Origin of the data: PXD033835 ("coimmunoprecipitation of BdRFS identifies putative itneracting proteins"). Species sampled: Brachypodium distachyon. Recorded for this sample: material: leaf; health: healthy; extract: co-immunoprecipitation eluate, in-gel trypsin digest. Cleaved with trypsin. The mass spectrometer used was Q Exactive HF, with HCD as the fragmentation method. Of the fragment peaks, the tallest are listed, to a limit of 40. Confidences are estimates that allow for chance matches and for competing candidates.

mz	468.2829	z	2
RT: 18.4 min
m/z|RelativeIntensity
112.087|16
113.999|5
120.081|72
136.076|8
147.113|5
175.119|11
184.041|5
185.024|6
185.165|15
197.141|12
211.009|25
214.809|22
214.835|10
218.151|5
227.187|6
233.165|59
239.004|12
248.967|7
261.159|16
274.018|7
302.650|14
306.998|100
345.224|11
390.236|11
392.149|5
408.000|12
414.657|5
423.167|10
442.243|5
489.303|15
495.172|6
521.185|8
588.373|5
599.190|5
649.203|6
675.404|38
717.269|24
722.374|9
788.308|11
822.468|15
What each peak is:
ion	m/z
imm F	120.081
y1	147.113
a2	233.165
b2	261.159
y4	390.236
y5	489.303
y6	588.373
y7	675.404
y8	822.468
Best hit: IFSVVGSVK (99%)
Precursor mass error: +2.6 ppm | Share of listed intensity explained: 37% | Cleavages seen: 6 of 8 | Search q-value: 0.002 | Observed mass: 934.551 Da | Stretches of unproven order: G6-V8